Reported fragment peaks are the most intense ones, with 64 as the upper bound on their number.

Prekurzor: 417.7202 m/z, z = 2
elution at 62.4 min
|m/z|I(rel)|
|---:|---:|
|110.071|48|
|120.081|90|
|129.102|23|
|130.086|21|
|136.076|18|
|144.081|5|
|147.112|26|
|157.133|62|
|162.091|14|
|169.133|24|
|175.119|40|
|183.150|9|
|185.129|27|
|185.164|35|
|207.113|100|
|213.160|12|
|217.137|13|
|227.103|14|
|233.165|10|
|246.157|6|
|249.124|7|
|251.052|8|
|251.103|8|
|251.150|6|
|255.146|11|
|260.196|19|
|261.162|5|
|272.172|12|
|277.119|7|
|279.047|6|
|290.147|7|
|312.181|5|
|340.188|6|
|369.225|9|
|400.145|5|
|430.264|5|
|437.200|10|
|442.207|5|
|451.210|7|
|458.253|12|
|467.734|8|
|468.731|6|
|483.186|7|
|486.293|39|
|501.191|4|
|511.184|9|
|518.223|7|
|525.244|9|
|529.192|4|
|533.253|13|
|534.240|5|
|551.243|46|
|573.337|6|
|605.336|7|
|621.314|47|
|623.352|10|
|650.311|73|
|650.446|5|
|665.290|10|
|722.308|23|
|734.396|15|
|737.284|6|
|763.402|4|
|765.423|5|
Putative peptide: ALVNC[Methylthio]LR
Confidence: confident
Molecular formula: C34H63N11O9S2 | Calculated monoisotopic mass: 833.4252 Da | Mass error: +0.8 ppm | Intensity explained: 23% | Cleavages seen: 5 of 6
Ion assignments: 157.133 = a2, 175.119 = y1, 185.129 = b2, 437.200 = y3, 551.243 = y4, 650.311 = y5, 763.402 = y6
Likely also present: IGFC[Methylthio]PPR (2+), giving 272.172 = y2, 369.225 = y3, 518.223 = y4, 665.290 = y5, 722.308 = y6

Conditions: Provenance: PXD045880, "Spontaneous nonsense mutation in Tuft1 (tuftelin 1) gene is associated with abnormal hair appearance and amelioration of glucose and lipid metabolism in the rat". The sample was obtained from Rattus norvegicus. The sample: strain: BXH6 recombinant inbred; material: liver; genotype: wild type. Proteolysis was carried out with trypsin. Fragmentation was carried out by HCD, with Orbitrap Exploris 480 as the instrument.